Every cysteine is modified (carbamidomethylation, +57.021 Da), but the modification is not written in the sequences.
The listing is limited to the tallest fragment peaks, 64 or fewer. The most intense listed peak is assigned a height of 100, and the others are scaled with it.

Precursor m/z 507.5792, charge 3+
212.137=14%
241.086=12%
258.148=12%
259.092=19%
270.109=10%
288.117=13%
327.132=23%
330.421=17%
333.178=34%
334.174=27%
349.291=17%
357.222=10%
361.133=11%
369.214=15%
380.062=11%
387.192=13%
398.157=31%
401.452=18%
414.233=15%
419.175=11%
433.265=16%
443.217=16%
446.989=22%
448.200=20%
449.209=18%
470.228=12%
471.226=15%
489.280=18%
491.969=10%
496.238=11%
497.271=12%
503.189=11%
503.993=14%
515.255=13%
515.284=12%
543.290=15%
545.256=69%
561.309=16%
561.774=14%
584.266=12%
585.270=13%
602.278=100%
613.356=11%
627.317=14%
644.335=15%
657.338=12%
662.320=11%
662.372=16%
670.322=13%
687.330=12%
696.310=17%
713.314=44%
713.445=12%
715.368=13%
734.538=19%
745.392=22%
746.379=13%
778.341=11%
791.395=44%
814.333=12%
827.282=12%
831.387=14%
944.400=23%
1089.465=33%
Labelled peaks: 333.178: y3 +GEK; 448.200: y4 +D; 545.256: y5 +P; 602.278: y6 +G; 831.387: y8 +TQ; 1089.465: y10 +EE; 687.330: y13++ +GVK; 561.309: b5; 791.395: b7 +ET; 258.148: y2-H2O; 584.266: y6-H2O; 713.314: y7-NH3; 543.290: b5-H2O; 387.192: b7-H2O++; 270.109: internal GPD; 327.132: internal GPDG; 414.233: internal GVKE
Putative peptide: FGVKEETQGPDGEK (0.99)
Modifications: none; Theoretical neutral mass: 1519.7155 Da; Error: +0.2 ppm; Explained intensity: 41%; Bond coverage: 9 of 13

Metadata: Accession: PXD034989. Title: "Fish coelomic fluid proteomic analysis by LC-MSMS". The proteins were cleaved with trypsin. Tandem mass spectra were obtained on timsTOF Pro.